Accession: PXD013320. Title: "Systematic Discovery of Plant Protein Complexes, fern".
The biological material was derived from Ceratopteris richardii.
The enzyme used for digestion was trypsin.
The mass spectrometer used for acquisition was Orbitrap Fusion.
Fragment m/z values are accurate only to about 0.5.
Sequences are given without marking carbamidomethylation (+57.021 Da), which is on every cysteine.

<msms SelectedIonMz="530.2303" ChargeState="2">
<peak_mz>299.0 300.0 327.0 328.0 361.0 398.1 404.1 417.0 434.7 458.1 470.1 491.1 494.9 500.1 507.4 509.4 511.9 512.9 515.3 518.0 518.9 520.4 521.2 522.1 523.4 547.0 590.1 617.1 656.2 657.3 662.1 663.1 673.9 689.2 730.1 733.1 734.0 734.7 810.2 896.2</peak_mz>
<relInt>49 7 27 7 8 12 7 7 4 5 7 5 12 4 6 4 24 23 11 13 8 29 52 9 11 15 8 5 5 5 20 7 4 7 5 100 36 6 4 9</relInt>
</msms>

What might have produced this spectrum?
  YYADGEWR [99%]

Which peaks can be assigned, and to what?
299.0 [a2] | 327.0 [b2] | 361.0 [y2] | 398.1 [b3] | 521.2 [precursor-H2O 2+] | 547.0 [y4] | 662.1 [y5] | 663.1 [y5 isotope] | 733.1 [y6] | 734.0 [y6 isotope] | 896.2 [y7]